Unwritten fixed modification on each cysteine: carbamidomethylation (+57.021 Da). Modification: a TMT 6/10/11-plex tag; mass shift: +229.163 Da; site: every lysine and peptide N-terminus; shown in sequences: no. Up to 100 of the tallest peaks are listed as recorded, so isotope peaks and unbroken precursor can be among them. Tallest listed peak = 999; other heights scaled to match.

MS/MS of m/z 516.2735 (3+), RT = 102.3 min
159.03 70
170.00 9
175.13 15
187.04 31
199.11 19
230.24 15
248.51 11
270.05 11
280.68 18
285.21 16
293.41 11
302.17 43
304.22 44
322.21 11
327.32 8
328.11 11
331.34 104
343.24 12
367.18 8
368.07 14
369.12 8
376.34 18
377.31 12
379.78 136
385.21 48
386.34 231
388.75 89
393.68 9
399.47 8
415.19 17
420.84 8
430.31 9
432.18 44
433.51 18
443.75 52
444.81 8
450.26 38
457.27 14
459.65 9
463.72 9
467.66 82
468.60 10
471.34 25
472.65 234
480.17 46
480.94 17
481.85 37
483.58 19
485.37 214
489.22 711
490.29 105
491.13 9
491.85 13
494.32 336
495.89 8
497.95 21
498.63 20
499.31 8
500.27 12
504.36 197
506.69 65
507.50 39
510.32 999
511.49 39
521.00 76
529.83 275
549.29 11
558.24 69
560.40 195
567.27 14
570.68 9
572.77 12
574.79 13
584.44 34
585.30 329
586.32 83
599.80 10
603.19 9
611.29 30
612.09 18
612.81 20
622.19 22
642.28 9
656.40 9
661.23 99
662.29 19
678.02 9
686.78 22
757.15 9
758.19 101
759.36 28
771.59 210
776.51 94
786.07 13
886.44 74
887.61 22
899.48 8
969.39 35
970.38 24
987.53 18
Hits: {"LEIWDTAGQER": "99%"}
Mods: only the fixed ones | Formula: C65[13C]4H108N17[15N]O22 | Precursor mass error: -0.2 ppm | Explained intensity: 67% | Bond coverage: 7 of 10 | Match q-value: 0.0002 | Precursor neutral mass: 1545.799 Da
Assigned peaks: 159.03 [W immonium], 304.22 [y2], 331.34 [y6 2+], 379.78 [y7-H2O 2+], 386.34 [b4 2+], 388.75 [y7 2+], 432.18 [y3], 443.75 [b5 2+], 471.34 [y4-H2O], 481.85 [y8 2+], 485.37 [b6-H2O 2+], 489.22 [y4], 490.29 [y4 isotope], 494.32 [b6 2+], 510.32 [precursor-H2O 3+], 521.00 [b7-H2O 2+], 560.40 [y5], 585.30 [b3], 586.32 [b3 isotope], 661.23 [y6], 662.29 [y6 isotope], 771.59 [b4], 776.51 [y7], 886.44 [b5], 887.61 [b5 isotope]

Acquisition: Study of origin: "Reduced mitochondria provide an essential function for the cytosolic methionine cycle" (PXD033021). The analysed material came from Paratrimastix pyriformis. Experimental condition: material: cells; tmt channels: differential centrifugation subcellular fractions (LOPIT). Enzyme used for proteolysis: trypsin. The mass spectrometer used was Orbitrap Fusion, with CID as the fragmentation method. MS2 resolution: low (0.5 m/z tolerance).